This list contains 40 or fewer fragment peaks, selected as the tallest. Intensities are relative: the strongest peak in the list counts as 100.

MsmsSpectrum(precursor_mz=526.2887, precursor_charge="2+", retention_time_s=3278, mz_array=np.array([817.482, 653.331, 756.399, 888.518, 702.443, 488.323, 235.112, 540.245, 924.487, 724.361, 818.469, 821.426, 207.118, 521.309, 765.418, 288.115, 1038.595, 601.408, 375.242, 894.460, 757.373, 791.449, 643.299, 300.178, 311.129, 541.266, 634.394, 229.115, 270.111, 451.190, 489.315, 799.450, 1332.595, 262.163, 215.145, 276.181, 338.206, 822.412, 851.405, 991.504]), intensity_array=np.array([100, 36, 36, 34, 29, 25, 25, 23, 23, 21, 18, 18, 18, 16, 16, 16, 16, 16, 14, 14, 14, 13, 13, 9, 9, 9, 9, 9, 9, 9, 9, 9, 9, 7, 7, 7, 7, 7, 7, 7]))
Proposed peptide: YADTLISLR
Conf.: good
Modified residues: none
Calculated mass: 1050.5710 Da
Mass error: -7.7 ppm
Explained intensity: 39%
Backbone bonds with an ion: 6 of 8
Residues whose order the peaks leave open: S7-R9
Peak labels: 207.118 a2 | 235.112 b2 | 375.242 y3 | 451.190 b4 | 488.323 y4 | 601.408 y5 | 702.443 y6 | 817.482 y7 | 888.518 y8

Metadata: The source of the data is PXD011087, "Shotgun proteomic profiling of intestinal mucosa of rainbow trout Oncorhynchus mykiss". Taxonomy: Oncorhynchus mykiss. Sample conditions: material: posterior intestinal mucosa; treatment: mock exposure (sterile tryptic soya broth); time: 3 days post exposure; extract: FASP tryptic digest. Proteolytic enzyme: trypsin. The peptides were measured on TripleTOF 5600.